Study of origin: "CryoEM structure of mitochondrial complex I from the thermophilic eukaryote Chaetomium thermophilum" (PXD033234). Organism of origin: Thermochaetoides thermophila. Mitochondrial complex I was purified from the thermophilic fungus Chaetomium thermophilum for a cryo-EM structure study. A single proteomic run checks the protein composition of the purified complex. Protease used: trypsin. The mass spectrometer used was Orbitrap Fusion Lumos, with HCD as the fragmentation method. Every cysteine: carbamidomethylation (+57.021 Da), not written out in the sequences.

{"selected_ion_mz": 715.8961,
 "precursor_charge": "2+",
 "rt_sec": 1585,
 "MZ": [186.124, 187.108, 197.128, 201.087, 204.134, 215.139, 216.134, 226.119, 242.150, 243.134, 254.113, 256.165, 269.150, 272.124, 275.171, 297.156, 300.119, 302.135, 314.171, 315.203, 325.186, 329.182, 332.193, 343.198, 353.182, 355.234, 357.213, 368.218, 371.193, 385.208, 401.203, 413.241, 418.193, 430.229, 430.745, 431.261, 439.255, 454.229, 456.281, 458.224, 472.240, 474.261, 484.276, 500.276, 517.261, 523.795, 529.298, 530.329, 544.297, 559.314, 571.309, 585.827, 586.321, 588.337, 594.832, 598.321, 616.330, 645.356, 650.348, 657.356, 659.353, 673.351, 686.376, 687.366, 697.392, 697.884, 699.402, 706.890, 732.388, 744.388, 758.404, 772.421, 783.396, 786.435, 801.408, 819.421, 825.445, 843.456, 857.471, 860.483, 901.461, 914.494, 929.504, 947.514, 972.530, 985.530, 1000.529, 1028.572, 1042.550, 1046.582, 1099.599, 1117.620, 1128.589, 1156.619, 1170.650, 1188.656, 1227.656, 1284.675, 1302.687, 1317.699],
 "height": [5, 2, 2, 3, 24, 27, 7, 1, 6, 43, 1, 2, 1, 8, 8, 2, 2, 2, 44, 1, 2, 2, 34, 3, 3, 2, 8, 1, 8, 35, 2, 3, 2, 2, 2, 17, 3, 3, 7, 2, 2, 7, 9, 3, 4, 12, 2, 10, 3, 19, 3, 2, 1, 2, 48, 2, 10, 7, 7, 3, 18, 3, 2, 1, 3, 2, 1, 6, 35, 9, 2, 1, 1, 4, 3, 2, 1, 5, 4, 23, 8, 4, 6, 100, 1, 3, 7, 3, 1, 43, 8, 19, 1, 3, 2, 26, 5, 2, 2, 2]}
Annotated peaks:
m/z 186.124: y2-H2O
m/z 187.108: y2-NH3
m/z 201.087: internal-EA
m/z 204.134: y2
m/z 215.139: a2
m/z 216.134: internal-SK
m/z 242.150: internal-AAV
m/z 243.134: b2
m/z 254.113: internal-EAA-H2O
m/z 256.165: internal-VVG
m/z 272.124: internal-EAA
m/z 275.171: y3
m/z 302.135: internal-SDV
m/z 314.171: b3
m/z 315.203: internal-VSK
m/z 329.182: internal-AAVS
m/z 332.193: y4
m/z 357.213: a4
m/z 371.193: internal-EAAV
m/z 385.208: b4
m/z 401.203: internal-SDVV
m/z 418.193: internal-SKSD
m/z 430.229: internal-KSDV
m/z 430.745: y9++
m/z 431.261: y5
m/z 456.281: a5
m/z 474.261: y10++
m/z 484.276: b5
m/z 523.795: y11++
m/z 530.329: y6
m/z 559.314: y12++
m/z 571.309: b6
m/z 585.827: y13-H2O++
m/z 586.321: y13-NH3++
m/z 594.832: y13++
m/z 645.356: y7
m/z 650.348: y14-H2O++
m/z 659.353: y14++
m/z 699.402: b7
m/z 706.890: prec-H2O++
m/z 732.388: y8
m/z 786.435: b8
m/z 843.456: y9-NH3
m/z 860.483: y9
m/z 901.461: b9
m/z 929.504: y10-H2O
m/z 947.514: y10
m/z 972.530: a10
m/z 1000.529: b10
m/z 1028.572: y11-H2O
m/z 1046.582: y11
m/z 1099.599: b11
m/z 1117.620: y12
m/z 1156.619: b12
m/z 1170.650: y13-H2O
m/z 1188.656: y13
m/z 1227.656: b13
m/z 1284.675: b14
m/z 1317.699: y14
Rank 1: LEAAVSKSDVVGAGK - very high, 99%
Mods: none; Molecular formula: C61H107N17O22; Theoretical neutral mass: 1429.7777 Da; Precursor error: -0.0 ppm; Matched intensity: 88%; Bond coverage: 14 of 14; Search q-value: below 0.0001; Protein: ATP synthase subunit 5, mitochondrial (CTHT_0005850, G0RY90); Location: 167-181; Taxon: Chaetomium thermophilum; Observed mass: 1429.778 Da